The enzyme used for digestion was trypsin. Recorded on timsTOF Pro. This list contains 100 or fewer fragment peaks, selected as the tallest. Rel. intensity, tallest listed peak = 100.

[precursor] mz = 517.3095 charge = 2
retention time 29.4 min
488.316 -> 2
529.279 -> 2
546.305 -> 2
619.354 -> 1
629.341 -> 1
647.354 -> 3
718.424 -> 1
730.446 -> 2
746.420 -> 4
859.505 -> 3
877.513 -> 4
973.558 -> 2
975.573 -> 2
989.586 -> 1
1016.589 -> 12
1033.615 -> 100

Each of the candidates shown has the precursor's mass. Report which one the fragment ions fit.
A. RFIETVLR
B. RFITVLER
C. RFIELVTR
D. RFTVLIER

A.

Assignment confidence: high
Ion assignments: y4 = 488.316; b4-NH3 = 529.279; b4 = 546.305; a5 = 619.354; b5-H2O = 629.341; b5 = 647.354; a6 = 718.424; y6 = 730.446; b6 = 746.420; b7 = 859.505; y7 = 877.513; precursor = 1033.615